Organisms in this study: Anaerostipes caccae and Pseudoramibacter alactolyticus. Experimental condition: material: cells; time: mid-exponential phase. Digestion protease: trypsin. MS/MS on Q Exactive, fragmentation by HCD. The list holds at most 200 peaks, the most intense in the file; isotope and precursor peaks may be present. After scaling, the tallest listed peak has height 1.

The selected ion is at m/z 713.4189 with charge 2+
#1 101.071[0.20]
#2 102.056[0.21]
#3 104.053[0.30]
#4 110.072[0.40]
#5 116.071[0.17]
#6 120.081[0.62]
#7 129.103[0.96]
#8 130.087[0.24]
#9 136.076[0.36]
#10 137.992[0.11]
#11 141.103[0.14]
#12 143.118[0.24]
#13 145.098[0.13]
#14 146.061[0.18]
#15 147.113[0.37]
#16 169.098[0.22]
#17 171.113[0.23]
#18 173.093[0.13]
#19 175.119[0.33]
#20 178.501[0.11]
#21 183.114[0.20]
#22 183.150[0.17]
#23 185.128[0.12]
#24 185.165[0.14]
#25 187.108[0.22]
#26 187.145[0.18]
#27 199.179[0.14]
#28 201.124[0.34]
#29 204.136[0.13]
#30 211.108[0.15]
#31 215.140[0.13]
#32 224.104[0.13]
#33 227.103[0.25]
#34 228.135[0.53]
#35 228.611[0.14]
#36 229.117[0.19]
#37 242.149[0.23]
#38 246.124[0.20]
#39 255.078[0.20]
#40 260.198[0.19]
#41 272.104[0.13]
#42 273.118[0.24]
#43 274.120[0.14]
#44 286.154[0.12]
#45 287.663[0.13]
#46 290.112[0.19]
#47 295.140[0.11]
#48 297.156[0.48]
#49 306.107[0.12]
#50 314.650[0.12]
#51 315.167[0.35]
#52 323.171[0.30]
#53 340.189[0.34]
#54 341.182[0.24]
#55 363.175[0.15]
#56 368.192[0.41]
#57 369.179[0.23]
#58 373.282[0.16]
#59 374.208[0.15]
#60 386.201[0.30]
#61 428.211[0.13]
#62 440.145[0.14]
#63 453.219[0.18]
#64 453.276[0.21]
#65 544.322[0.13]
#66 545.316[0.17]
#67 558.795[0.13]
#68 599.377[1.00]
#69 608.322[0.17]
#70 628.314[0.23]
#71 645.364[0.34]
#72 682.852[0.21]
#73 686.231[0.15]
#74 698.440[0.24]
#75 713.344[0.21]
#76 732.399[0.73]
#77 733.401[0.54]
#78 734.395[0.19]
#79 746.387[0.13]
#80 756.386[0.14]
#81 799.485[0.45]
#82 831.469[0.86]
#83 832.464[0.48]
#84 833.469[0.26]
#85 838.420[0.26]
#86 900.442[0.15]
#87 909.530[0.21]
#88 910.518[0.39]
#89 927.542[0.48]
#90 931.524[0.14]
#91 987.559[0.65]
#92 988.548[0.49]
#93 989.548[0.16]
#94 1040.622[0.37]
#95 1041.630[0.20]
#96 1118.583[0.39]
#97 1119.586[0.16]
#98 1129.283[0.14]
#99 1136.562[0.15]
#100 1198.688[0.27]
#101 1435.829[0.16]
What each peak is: y1 147.113; y2 260.198; y3 373.282; y5 599.377; y6 698.440; y7 799.485; y8 927.542; y9 1040.622; y11 1198.688; b2 228.135; b3 315.167; b4 386.201; y1-H2O 129.103; y1-NH3 130.087; y8-H2O 909.530; y8-NH3 910.518; b2-NH3 211.108; b3-H2O 297.156; b4-H2O 368.192; b4-NH3 369.179; int NSA 273.118; imm(Q) 101.071; imm(E) 102.056; y9 isotope 1041.630
Candidates, best first: {"LNSAIQTVPEIIK": "99%"}
Modifications: none
Theoretical neutral mass: 1424.8239 Da
Bond coverage: 10 of 12
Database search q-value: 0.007
From protein: Glycolate oxidase, subunit GlcD (ANACAC_01353, B0MCR1)
Protein's organism: Anaerostipes caccae
Measured neutral mass: 1424.823 Da
Peptide ends: one end was not made by the enzyme
Order not fixed by the main ion series: L1-N2, P9-E10